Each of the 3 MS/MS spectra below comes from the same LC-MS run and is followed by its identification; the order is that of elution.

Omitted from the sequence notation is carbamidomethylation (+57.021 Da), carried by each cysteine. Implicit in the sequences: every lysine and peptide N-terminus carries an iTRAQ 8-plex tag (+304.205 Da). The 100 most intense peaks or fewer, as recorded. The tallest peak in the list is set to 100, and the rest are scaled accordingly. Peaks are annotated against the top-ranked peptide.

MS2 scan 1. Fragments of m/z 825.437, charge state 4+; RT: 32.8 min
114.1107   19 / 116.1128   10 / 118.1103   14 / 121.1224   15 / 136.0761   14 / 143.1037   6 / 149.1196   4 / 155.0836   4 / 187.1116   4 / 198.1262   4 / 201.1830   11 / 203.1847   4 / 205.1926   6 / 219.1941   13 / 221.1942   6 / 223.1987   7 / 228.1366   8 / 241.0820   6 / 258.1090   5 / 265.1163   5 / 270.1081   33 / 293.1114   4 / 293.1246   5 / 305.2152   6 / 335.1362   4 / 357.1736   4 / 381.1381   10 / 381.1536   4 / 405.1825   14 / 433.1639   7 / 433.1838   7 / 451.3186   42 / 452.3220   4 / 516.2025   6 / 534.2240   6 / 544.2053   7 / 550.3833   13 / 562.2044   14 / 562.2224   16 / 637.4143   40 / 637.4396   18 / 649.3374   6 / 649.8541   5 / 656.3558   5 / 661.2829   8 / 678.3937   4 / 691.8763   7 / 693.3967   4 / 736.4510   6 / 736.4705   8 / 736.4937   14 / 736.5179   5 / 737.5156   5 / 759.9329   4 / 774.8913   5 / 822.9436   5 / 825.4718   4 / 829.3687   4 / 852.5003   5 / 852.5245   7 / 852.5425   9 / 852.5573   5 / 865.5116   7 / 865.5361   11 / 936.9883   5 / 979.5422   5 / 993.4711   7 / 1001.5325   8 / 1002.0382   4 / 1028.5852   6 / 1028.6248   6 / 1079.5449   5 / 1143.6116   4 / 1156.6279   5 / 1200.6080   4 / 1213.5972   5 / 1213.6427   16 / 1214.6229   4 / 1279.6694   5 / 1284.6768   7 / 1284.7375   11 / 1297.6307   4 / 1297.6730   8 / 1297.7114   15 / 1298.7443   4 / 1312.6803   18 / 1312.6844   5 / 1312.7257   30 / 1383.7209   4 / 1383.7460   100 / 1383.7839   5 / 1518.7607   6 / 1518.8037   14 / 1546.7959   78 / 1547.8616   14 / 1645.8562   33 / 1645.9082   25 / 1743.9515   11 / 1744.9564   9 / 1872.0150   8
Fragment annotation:
114.1107  reporter
116.1128  reporter
118.1103  reporter
121.1224  reporter
136.0761  Y immonium
155.0836  internal PG
228.1366  internal VQ
258.1090  internal QE
270.1081  internal PGD
293.1114  internal YE
305.2152  intact tag
451.3186  y1
452.3220  y1 iso1
550.3833  y2
637.4143  y3
661.2829  internal PGDYEV
736.4937  y4
737.5156  b1
852.5425  b2
865.5361  y5
1001.5325  b13^2+
1002.0382  b13^2+ iso1
1028.5852  y6
1143.6116  y7
1156.6279  b5
1213.6427  b6
1279.6694  y9-H2O
1297.7114  y9
1312.7257  b7
1383.7460  b8
1546.7959  b9
1645.9082  b10
Potential peptides:
#1 KDGSCGVAYVVQEPGDYEVSVK: very high
Mods: only the fixed ones
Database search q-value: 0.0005

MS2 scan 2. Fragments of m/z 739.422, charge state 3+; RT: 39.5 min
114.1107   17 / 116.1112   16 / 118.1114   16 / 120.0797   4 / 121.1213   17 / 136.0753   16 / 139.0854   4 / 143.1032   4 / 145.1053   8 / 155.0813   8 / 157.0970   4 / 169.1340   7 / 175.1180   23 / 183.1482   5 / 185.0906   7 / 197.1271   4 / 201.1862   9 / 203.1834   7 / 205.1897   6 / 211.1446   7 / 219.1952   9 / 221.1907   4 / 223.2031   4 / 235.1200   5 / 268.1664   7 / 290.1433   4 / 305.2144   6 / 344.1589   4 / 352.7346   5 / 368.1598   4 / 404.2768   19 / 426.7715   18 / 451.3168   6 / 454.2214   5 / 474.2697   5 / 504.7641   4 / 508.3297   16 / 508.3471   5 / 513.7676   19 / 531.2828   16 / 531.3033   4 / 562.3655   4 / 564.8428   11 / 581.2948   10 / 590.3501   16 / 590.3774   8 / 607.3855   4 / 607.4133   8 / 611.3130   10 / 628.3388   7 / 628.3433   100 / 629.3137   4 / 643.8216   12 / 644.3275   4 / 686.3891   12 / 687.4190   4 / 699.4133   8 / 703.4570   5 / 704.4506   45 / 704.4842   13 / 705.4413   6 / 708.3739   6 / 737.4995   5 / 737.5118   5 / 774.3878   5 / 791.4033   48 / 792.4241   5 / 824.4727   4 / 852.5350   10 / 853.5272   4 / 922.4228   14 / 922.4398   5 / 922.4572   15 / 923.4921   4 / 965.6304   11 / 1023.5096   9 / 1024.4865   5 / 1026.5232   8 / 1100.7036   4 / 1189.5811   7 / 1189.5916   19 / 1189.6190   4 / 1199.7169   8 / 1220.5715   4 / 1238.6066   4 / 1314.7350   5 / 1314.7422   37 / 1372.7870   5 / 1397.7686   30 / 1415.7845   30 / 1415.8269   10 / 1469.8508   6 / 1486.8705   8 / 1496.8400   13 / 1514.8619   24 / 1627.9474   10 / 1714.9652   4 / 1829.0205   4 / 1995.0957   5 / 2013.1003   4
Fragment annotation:
114.1107  reporter
116.1112  reporter
118.1114  reporter
121.1213  reporter
136.0753  Y immonium
305.2144  intact tag
352.7346  y4^2+
404.2768  b1
451.3168  y1
504.7641  b6-H2O^2+
508.3471  y2
513.7676  b6^2+
562.3655  a2
590.3501  b2
590.3774  y3-NH3
607.4133  y3
643.8216  b8^2+
644.3275  b8^2+ iso1
687.4190  b3
704.4506  y4
824.4727  b4
1026.5232  b6
1189.5916  b7
Potential peptides:
#1 VWPHSDYPLIPVGK: very high
Mods: only the fixed ones
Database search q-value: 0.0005

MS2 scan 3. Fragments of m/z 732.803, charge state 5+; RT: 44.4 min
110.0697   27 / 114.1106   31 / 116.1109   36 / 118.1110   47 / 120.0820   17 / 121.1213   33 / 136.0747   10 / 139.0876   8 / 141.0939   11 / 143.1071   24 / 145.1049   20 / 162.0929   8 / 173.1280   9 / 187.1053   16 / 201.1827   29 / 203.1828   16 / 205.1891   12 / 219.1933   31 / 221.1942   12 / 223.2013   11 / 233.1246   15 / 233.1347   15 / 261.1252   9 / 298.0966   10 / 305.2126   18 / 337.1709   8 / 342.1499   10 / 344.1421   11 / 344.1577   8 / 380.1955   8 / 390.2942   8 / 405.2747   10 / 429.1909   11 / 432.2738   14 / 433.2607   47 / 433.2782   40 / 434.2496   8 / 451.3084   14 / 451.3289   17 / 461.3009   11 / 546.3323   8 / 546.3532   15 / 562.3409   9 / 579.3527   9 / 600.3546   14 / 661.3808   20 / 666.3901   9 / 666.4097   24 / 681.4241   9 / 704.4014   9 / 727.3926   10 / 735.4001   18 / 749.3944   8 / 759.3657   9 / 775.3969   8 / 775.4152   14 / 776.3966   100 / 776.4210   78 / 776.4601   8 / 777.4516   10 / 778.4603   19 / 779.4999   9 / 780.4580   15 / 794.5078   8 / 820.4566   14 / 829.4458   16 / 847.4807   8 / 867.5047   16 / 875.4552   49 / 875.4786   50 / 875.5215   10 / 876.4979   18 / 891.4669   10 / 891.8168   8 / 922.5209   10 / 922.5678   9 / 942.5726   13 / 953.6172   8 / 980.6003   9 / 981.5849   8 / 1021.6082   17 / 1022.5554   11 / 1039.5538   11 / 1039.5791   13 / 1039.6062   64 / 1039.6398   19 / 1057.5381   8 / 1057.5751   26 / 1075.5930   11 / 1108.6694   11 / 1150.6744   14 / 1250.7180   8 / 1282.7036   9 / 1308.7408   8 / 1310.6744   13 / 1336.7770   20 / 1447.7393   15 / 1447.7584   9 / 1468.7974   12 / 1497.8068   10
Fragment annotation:
110.0697  H immonium
114.1106  reporter
116.1109  reporter
118.1110  reporter
121.1213  reporter
136.0747  Y immonium
305.2126  intact tag
405.2747  a1
433.2782  b1
546.3532  b2
562.3409  y2-NH3
661.3808  b3
666.4097  y3
776.4210  b4
779.4999  y4
829.4458  y19^3+
847.4807  a5
875.4786  b5
942.5726  y5
1021.6082  y6-H2O
1039.6062  y6
1057.5751  b7-H2O
1075.5930  b7
1447.7393  y9-H2O
1497.8068  b24^2+
Potential peptides:
#1 QIDDVLSVASVRPAVLQVECHPYLSQK: high
Mods: only the fixed ones
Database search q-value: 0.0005

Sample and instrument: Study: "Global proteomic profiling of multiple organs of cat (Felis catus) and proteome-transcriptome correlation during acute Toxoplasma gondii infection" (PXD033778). The sample derives from Felis catus. Sample conditions: time: 7 days post-infection. Digestion enzyme: trypsin. Data acquired on TripleTOF 5600.